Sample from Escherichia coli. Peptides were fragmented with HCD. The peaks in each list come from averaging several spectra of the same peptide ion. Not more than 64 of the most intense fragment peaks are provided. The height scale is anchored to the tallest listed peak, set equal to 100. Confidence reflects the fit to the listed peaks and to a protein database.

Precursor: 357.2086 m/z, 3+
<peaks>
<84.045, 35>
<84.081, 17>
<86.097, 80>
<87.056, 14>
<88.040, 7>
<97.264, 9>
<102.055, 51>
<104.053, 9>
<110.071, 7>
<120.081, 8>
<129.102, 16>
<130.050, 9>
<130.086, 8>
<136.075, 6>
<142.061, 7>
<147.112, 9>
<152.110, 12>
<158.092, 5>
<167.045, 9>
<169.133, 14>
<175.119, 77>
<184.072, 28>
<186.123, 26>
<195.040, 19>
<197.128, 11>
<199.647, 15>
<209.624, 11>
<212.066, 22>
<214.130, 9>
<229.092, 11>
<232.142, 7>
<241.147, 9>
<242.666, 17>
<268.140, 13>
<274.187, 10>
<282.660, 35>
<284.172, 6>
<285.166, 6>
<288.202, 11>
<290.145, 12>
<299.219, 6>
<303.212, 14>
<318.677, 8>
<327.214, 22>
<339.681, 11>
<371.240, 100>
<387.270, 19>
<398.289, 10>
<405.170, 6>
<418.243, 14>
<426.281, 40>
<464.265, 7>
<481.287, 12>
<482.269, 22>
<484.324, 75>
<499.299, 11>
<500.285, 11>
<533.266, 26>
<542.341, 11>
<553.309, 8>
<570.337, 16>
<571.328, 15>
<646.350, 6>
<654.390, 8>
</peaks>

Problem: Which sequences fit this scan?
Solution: QRLTAEPVR
Posterior probability: 0.99

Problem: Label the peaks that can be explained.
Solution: 371.240 is y3+; 86.097 is Imm-L/I; 175.119 is y1+; 102.055 is Imm-E; 84.045 is Imm-E-H2O; 186.123 is y3++; 482.269 is b4-NH3+; 570.337 is b5+; 268.140 is b2-NH3+; 481.287 is b4-H2O+; 542.341 is a5+; 499.299 is b4+; 500.285 is y4+; 274.187 is y2+; 241.147 is b4-H2O++; 553.309 is b5-NH3+; 285.166 is b2+; 158.092 is y1-NH3+

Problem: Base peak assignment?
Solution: That peak, m/z 371.240, is y3+: the last 3 residues (PVR), charge 1+.

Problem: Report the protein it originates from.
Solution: Polyphosphate kinase (ppk, P0A7B1), residues 253 to 261.

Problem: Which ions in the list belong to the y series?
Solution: y1, y2, y3 and y4.